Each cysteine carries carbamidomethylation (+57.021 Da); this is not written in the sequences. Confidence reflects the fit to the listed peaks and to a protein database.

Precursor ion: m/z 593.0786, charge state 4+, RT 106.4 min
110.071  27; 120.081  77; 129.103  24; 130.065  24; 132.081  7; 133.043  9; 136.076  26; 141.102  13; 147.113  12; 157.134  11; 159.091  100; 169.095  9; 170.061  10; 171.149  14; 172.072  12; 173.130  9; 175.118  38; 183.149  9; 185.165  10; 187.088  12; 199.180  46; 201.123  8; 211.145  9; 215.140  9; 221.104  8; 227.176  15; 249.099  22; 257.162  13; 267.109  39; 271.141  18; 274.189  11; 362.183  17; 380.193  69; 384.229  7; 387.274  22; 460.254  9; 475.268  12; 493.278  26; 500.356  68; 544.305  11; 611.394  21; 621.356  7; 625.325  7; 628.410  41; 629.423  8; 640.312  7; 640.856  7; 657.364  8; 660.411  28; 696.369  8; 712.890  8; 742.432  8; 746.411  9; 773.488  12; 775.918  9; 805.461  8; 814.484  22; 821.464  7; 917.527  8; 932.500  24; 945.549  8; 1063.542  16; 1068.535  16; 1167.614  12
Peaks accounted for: H immonium 110.071, W immonium 159.091, y1 175.118, internal IP-CO 183.149, internal II-CO 199.180, internal IP 211.145, internal II 227.176, b2-H2O 249.099, y2-NH3 257.162, b2 267.109, y2 274.189, b3-H2O 362.183, b3 380.193, y3 387.274, b4-H2O 475.268, b4 493.278, y4 500.356, y5-NH3 611.394, y5 628.410, b13²⁺ 712.890, y6 814.484, y7 945.549
Sequence: EHIIPVVVSHNAQMWQLLVR, very high, 99%
Mods: none | Elemental formula: C108H173N31O27S | Mass error: +0.6 ppm | Share of listed intensity explained: 53% | Backbone bonds with an ion: 10 of 19 | Residues the ladder does not order: E1-H2, P5-Q13

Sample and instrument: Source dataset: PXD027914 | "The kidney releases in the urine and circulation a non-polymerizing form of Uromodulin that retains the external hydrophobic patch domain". Species sampled: Homo sapiens. Sample details: material: urine; method: Orbitrap Exploris 480, FAIMS 3 compensation voltages, 180 min gradient. Protease for the digest: trypsin. Fragment ions were generated by HCD.